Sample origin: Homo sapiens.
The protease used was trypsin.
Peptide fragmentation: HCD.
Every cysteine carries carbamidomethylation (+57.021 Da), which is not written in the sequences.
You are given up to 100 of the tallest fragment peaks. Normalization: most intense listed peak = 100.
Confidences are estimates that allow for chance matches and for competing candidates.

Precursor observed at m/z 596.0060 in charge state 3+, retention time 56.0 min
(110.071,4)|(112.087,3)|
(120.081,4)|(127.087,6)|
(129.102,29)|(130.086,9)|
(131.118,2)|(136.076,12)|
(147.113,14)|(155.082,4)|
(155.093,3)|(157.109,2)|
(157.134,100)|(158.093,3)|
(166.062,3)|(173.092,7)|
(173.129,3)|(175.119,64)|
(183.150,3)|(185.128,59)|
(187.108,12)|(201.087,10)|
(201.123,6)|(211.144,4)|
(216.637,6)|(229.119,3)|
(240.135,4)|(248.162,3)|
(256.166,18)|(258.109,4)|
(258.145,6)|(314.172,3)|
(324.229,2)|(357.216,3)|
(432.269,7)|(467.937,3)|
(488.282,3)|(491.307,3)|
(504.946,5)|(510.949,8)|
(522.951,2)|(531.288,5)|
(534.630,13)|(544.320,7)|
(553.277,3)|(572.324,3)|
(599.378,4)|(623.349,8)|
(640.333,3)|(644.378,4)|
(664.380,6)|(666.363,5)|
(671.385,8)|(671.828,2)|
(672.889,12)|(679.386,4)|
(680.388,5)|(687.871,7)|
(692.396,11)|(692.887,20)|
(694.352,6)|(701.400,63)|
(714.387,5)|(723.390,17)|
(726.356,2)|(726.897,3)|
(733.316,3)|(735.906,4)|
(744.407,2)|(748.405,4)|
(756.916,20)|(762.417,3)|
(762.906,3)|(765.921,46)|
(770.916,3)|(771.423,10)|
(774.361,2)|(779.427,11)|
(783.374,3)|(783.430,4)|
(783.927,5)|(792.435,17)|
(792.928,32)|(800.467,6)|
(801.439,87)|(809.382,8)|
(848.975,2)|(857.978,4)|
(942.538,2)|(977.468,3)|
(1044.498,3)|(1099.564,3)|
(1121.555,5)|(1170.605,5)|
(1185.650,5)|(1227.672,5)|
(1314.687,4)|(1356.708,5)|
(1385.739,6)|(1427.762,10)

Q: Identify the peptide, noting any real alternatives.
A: ALAEGGSILSRVAETRR - 0.99

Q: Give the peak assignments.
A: 157.134: a2, 801.439: y15^2, 175.119: y1, 701.400: y13^2, 185.128: b2, 765.921: y14^2, 792.928: y15-NH3^2, 692.887: y13-NH3^2, 756.916: y14-H2O^2, 256.166: b3, 792.435: y15-H2O^2, 534.630: y15^3, 672.889: y12^2, 692.396: y13-H2O^2, 201.087: internal AE, 510.949: y14^3, 173.092: internal AE-CO, 432.269: y3, 544.320: y9^2, 258.145: internal GSI, 201.123: internal SI, 664.380: y12-NH3^2, 216.637: y3^2, 714.387: y6-NH3, 240.135: internal GSI-H2O, 644.378: y11^2, 857.978: y16^2, 258.109: internal AEG, 572.324: y16^3, 112.087: imm(R-NH3), 158.093: y1-NH3, 314.172: internal LAE, 173.129: internal SI-CO, 848.975: y16-H2O^2, 157.109: y1-H2O